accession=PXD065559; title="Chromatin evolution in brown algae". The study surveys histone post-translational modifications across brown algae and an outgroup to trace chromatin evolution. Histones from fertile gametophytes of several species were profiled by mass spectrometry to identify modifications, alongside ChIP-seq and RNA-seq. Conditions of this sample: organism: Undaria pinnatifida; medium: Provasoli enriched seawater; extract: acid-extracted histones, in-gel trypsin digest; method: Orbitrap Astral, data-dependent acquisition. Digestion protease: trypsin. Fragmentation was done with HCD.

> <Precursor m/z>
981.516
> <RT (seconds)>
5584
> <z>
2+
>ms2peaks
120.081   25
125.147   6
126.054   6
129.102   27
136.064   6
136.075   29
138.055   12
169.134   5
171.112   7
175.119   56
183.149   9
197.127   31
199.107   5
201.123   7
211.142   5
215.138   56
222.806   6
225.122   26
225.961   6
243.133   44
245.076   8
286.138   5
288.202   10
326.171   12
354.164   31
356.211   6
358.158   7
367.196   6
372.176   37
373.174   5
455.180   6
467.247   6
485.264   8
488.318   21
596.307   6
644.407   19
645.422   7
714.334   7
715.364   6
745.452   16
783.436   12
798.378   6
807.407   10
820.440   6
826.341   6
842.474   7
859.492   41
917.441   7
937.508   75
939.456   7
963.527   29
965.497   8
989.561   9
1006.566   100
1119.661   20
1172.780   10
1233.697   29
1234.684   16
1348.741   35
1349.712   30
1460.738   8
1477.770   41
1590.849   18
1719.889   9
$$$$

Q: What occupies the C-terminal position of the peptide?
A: That is arginine (R).

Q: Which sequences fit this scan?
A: EIELEDNIFNTGVSLIR [near certain, 99%]

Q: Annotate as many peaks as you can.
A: imm. F (120.081) | y1 (175.119) | int. SL (201.123) | a2 (215.138) | b2-H2O (225.122) | b2 (243.133) | int. ED (245.076) | y2 (288.202) | b3-H2O (354.164) | int. LED (358.158) | b3 (372.176) | b4-H2O (467.247) | b4 (485.264) | y4 (488.318) | y6 (644.407) | y7 (745.452) | b7-NH3 (826.341) | y8-NH3 (842.474) | y8 (859.492) | y9 (1006.566) | y10 (1119.661) | y11 (1233.697) | y12 (1348.741) | y13-NH3 (1460.738) | y13 (1477.770) | y14 (1590.849) | y15 (1719.889)

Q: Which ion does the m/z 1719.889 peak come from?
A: mz=1719.889; ion=y15; description=the last 15 residues (ELEDNIFNTGVSLIR), charge 1+

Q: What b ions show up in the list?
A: b2, b3 and b4.